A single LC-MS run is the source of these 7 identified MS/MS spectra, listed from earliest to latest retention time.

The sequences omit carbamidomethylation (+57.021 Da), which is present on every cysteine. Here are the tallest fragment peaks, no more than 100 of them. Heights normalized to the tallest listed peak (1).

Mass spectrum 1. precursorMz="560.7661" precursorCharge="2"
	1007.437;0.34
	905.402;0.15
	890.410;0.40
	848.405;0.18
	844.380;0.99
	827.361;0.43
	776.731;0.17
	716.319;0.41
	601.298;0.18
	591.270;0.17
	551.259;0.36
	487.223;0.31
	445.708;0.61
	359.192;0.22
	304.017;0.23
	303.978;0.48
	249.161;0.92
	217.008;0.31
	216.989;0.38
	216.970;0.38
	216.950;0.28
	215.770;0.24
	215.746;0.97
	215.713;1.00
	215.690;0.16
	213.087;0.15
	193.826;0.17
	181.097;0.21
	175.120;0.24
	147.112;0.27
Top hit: LYQDQNPDK (99%)
Molecular formula: C48H73N13O18
Cleavages seen: 6 of 8
Annotated peaks: 147.112 [y1], 249.161 [a2], 359.192 [y3], 601.298 [y5], 716.319 [y6], 844.380 [y7], 1007.437 [y8]

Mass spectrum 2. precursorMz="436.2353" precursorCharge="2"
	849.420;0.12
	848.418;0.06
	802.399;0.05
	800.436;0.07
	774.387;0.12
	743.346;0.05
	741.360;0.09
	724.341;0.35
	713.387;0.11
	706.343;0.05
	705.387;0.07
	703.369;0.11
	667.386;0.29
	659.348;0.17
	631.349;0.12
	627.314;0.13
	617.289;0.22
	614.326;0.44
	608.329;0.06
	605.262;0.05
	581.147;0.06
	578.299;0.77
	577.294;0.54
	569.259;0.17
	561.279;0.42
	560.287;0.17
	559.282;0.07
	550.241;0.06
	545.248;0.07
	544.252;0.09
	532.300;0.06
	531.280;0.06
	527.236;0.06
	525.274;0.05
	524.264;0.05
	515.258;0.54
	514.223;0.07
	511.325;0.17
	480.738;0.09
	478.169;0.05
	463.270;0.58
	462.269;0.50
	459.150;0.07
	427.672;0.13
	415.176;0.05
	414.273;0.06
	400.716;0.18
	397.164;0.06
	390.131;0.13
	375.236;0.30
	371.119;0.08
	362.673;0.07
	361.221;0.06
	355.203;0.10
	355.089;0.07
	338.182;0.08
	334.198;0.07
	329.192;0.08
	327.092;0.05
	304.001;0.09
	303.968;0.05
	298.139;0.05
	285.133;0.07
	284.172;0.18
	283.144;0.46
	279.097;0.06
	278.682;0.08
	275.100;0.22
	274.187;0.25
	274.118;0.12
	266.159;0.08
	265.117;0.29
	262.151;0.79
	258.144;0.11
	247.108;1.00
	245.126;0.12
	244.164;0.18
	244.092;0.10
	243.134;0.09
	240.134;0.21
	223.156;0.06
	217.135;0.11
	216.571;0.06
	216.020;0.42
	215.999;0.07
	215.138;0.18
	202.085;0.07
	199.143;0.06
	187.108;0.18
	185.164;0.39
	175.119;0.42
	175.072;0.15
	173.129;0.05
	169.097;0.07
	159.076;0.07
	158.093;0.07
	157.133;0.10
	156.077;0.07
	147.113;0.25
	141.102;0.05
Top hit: ASVVGEGPR (90%)
Molecular formula: C36H62N12O13
Cleavages seen: 6 of 8
Annotated peaks: 158.093 [y1-NH3], 159.076 [b2], 175.119 [y1], 240.134 [b3-H2O], 258.144 [b3], 329.192 [y3], 400.716 [y8++], 515.258 [y5], 614.326 [y6], 713.387 [y7]

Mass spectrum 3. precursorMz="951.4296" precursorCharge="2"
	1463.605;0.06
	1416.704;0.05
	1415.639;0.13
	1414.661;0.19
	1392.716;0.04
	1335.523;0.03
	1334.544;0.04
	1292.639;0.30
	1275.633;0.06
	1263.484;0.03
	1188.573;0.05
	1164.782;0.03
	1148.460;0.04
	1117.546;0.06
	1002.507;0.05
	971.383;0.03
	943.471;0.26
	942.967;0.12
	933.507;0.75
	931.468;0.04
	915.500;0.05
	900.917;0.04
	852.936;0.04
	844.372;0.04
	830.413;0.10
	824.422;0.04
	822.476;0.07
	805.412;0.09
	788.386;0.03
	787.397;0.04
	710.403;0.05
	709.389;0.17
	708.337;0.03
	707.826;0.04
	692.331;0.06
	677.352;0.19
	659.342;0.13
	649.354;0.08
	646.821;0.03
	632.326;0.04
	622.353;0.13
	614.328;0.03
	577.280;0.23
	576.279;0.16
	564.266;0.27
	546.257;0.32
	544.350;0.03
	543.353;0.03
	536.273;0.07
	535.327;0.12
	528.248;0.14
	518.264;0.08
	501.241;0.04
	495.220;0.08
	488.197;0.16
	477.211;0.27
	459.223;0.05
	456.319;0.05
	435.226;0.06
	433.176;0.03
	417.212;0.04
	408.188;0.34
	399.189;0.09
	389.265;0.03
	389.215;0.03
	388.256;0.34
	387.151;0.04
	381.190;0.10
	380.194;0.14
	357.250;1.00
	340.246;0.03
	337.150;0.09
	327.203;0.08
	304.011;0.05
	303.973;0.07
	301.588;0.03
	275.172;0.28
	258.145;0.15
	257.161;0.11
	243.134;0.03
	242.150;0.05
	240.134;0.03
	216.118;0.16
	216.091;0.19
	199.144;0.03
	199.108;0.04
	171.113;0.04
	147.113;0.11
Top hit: TPSSDPEADATPFQEGPR (90%)
Molecular formula: C80H120N22O32
Cleavages seen: 8 of 17
Annotated peaks: 171.113 [a2], 199.108 [b2], 258.145 [a3], 488.197 [b5], 707.826 [y13++], 830.413 [y7], 900.917 [y17++], 931.468 [y8], 971.383 [b10], 1002.507 [y9], 1117.546 [y10], 1188.573 [y11], 1414.661 [y13]

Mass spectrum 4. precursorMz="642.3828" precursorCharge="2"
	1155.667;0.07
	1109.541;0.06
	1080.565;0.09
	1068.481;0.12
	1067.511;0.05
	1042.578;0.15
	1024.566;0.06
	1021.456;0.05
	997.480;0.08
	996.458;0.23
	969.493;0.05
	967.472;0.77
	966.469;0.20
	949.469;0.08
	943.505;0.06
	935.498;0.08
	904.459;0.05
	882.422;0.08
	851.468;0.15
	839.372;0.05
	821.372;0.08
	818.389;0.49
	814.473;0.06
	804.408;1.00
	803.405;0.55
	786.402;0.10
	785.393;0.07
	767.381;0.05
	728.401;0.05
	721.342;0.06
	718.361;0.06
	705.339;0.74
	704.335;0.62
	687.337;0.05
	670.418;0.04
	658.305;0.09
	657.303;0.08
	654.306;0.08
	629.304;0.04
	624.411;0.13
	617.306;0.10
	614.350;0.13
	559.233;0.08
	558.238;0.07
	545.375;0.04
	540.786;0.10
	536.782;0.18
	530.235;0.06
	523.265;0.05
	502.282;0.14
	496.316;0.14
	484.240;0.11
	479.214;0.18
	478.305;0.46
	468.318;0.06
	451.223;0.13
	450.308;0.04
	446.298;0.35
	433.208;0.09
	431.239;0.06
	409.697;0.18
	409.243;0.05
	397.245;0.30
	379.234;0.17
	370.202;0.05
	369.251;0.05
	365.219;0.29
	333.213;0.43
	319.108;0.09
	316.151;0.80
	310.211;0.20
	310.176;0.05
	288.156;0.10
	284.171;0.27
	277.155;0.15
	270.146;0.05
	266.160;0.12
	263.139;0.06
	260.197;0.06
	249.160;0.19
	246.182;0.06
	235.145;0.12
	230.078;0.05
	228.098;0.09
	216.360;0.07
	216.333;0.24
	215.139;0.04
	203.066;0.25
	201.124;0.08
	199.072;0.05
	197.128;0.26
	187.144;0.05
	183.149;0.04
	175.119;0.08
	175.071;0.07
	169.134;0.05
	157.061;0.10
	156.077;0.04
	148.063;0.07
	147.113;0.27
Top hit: KLVESLPQEIK (90%)
Molecular formula: C58H102N14O18
Cleavages seen: 7 of 10
Annotated peaks: 147.113 [y1], 260.197 [y2], 614.350 [y5], 670.418 [b6], 814.473 [y7], 943.505 [y8], 1024.566 [b9], 1042.578 [y9], 1155.667 [y10]
Likely also present: SQVHAMIDNIPNETETK (3+, m/z 642.98): 523.265 [b5], 654.306 [b6], 721.342 [y6], 818.389 [y7], 996.458 [b9], 1109.541 [b10]

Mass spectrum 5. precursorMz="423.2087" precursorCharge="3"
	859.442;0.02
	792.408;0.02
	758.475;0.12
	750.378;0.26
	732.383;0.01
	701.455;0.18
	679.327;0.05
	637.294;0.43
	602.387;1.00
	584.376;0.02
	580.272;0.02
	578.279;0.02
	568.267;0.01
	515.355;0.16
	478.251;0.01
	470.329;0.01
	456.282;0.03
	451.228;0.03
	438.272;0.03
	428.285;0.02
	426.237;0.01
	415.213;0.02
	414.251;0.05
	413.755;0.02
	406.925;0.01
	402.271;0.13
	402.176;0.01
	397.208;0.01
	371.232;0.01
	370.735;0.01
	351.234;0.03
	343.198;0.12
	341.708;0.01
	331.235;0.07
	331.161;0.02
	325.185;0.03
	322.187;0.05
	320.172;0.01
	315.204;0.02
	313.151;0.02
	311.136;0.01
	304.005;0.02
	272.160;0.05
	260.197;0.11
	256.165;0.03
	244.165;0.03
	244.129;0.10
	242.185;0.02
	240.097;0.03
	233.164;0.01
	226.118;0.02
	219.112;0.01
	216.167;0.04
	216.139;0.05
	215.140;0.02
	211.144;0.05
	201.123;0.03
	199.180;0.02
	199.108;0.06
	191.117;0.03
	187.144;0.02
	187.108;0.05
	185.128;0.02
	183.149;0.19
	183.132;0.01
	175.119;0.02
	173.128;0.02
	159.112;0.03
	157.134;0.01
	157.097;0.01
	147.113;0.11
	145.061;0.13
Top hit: EQAFLTYHMK (90%)
Molecular formula: C58H86N14O16S
Cleavages seen: 5 of 9
Annotated peaks: 147.113 [y1], 240.097 [b2-H2O], 311.136 [b3-H2O], 331.161 [y5-H2O++], 415.213 [y3], 578.279 [y4], 679.327 [y5], 792.408 [y6]
Likely also present: SGVSLAALK (2+, m/z 423.26): 145.061 [b2], 244.129 [b3], 260.197 [y2], 331.235 [y3], 402.271 [y4], 515.355 [y5], 602.387 [y6], 701.455 [y7], 758.475 [y8]

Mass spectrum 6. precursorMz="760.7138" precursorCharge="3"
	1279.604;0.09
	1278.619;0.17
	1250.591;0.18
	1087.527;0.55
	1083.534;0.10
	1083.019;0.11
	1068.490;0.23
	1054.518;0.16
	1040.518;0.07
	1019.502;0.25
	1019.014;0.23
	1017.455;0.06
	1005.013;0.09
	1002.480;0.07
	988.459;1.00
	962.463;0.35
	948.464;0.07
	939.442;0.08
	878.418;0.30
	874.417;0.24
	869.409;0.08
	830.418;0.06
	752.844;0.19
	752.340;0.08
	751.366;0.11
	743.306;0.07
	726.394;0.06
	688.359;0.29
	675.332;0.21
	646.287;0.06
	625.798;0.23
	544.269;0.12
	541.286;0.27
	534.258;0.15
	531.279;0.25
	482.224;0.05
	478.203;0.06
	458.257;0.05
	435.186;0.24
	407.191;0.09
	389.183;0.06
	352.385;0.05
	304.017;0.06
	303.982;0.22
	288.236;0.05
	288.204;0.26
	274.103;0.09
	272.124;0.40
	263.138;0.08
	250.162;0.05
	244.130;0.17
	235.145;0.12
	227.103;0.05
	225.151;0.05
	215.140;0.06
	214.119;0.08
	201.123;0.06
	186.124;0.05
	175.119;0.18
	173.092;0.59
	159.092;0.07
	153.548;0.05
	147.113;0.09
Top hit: ASDLVGSHTAEPLPDHQPAIAGP (90%)
Molecular formula: C99H154N28O34
Cleavages seen: 10 of 22
Annotated peaks: 173.092 [y2], 244.130 [y3], 274.103 [b3], 478.203 [PDHQ internal], 688.359 [b14++], 869.409 [b17-H2O++], 878.418 [b17++], 939.442 [b10], 962.463 [b19++], 1019.014 [b20++], 1054.518 [b21++], 1068.490 [b11], 1083.019 [b22++], 1278.619 [b13]

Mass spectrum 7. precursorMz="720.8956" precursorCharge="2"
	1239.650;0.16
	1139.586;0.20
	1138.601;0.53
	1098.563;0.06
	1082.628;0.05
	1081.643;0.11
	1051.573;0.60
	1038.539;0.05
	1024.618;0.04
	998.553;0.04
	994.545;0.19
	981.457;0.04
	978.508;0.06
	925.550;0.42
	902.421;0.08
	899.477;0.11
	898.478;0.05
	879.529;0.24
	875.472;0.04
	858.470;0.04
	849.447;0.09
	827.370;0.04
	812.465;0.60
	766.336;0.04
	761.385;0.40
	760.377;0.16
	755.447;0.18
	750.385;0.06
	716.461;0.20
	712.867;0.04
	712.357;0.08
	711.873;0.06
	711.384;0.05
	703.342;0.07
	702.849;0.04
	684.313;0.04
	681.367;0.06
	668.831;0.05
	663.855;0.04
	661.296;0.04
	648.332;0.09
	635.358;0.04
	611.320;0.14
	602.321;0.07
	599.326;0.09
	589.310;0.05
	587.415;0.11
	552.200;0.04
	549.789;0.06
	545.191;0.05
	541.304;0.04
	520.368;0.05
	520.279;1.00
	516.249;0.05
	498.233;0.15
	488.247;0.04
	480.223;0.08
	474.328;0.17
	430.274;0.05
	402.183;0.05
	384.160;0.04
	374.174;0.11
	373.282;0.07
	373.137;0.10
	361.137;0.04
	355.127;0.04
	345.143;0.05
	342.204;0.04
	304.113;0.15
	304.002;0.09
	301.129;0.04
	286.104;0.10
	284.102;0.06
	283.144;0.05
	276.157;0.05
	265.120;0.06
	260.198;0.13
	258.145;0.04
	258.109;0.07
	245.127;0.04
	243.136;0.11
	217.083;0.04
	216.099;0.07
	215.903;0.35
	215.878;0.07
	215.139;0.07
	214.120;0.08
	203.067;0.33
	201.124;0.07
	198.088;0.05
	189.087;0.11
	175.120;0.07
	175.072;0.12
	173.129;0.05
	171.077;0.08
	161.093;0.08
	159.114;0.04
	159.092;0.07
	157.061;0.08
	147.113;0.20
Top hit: GSAGSGVIGPVEAAIR (99%)
Molecular formula: C61H105N19O21
Cleavages seen: 8 of 15
Annotated peaks: 175.120 [y1], 198.088 [b3-H2O], 216.099 [b3], 430.274 [y4], 488.247 [a7], 498.233 [b7-H2O], 516.249 [b7], 611.320 [b8-H2O], 755.447 [y7], 812.465 [y8], 925.550 [y9], 1024.618 [y10], 1081.643 [y11]
Likely also present: SDTSGDYEITLLK (2+, m/z 721.36): 147.113 [y1], 203.067 [b2], 260.198 [y2], 304.113 [b3], 373.282 [y3], 474.328 [y4], 587.415 [y5], 716.461 [y6], 994.545 [y8], 1051.573 [y9], 1138.601 [y10], 1239.650 [y11]

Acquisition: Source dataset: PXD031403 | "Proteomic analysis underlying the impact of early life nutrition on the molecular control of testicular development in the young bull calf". Sample species: Bos taurus. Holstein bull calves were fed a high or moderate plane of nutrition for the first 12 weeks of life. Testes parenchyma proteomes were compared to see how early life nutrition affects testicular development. Testis tissue homogenized, digested with PreOmics iST kit; label-free DDA on Q Exactive HF-X with M-Class UPLC, C18 column, 85 min gradient. Sample details: material: testes parenchyma. Enzymatic digestion was performed using trypsin. The fragments were produced by HCD.